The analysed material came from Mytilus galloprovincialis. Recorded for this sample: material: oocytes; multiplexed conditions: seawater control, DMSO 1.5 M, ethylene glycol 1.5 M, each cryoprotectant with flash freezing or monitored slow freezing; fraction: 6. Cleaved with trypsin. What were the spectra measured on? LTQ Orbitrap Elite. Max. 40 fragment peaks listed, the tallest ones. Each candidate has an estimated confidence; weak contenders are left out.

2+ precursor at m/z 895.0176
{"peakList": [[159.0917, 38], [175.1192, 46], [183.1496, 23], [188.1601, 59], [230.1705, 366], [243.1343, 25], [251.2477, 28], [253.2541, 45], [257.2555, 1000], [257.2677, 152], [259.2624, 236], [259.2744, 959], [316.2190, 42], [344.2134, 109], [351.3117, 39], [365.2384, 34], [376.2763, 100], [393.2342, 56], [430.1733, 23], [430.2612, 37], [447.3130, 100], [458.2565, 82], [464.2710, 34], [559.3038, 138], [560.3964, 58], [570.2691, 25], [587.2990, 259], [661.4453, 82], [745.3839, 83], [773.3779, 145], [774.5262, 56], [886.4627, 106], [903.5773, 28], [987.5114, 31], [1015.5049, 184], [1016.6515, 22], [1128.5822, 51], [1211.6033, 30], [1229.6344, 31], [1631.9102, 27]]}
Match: [TMT6plex]-NNEWLELTLAK[TMT6plex]
Posterior probability: 99%
Precursor mass error: +1.1 ppm
Share of listed intensity explained: 44%
Cleavages seen: 10 of 10
Measured neutral mass: 1788.021 Da
Peak annotations:
y1+: 376.28
y2+: 447.31
y3+: 560.40
y4+: 661.45
y5+: 774.53
y6+: 903.58
y7+: 1016.65
b1+: 344.21
b2+: 458.26
b3+: 587.30
b4+: 773.38
b5+: 886.46
b6+: 1015.50
b7+: 1128.58
b8+: 1229.63
b3-NH3+: 570.27
a1+: 316.22
a2+: 430.26
a3+: 559.30
a4+: 745.38
a6+: 987.51
int(NEW): 430.17
Imm-W: 159.09
tag ion: 230.17